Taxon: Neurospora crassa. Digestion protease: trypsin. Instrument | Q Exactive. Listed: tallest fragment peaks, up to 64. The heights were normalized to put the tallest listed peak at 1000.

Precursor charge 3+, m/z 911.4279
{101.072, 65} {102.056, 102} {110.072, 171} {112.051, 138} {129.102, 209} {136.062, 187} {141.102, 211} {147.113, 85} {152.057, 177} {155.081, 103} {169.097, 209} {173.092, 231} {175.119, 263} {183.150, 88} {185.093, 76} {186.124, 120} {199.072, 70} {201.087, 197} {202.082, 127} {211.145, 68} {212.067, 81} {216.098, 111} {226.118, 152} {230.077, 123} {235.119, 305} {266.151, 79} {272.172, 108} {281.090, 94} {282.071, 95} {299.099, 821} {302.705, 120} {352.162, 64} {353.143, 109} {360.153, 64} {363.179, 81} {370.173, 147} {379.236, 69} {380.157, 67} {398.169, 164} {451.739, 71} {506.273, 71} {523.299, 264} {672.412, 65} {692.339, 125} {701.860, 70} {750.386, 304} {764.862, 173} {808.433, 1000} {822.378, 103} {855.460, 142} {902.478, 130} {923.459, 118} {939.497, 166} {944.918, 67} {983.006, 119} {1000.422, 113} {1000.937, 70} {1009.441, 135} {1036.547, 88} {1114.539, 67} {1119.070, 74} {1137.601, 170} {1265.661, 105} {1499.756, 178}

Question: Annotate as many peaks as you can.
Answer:
175.119  y1
272.172  y2
523.299  y5
808.433  y8
923.459  y9
1036.547  y10
1137.601  y11
1265.661  y12
701.860  y13²⁺
1499.756  y14
750.386  y14²⁺
855.460  y16²⁺
939.497  y18²⁺
983.006  y19²⁺
1119.070  y22²⁺
230.077  b2
506.273  y5-NH3
212.067  b2-H2O
299.099  b3-H3PO4
398.169  b4-H3PO4
202.082  a2
141.102  int(PA-CO)
155.081  int(PG)
169.097  int(PA)
183.150  int(PL-CO)
185.093  int(SP)
211.145  int(PL)
216.098  int(SQ)
235.119  int(PH)
266.151  int(PAP)
360.153  int(GSQS)
363.179  int(PHQ)
379.236  int(PAPL)
692.339  int(PHQTLD)
101.072  imm Q
110.072  imm H

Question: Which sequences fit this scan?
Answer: DNS[+79.9663]VGSQSPAPLPHQTLDPTSPPGPR (90%)